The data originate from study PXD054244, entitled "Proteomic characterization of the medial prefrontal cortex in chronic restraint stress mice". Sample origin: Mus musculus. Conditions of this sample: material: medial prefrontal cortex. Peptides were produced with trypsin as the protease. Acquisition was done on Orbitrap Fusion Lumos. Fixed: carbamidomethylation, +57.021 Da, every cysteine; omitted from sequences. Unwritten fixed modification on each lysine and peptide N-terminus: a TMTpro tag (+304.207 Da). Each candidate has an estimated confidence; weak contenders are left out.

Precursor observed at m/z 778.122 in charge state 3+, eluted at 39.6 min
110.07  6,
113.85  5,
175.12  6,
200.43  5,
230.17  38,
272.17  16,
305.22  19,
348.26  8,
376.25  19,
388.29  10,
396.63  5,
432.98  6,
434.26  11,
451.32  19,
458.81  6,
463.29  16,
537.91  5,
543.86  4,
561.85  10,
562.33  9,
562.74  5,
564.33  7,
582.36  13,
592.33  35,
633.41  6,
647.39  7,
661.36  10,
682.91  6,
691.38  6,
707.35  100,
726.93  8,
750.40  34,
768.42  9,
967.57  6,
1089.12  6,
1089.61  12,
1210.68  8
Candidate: EQQKLESIADMK [99%]
Explained intensity: 21% | Bonds covered: 7 of 11 | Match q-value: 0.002 | Protein: Vacuolar protein sorting-associated protein 45 (Vps45, P97390) | Protein positions: 301-312 | Organism: Mus musculus | Precursor neutral mass: 2331.344 Da | Order not shown by the fragments: Q3-K4, L5-E6, S7-I8, A9-D10
Interpreted peaks:
* 305.22 = cleaved tag
* 434.26 = b1
* 451.32 = y1
* 561.85 = b4^2
* 562.33 = b2
* 582.36 = y2
* 682.91 = b6^2
* 768.42 = y4
* 1210.68 = y8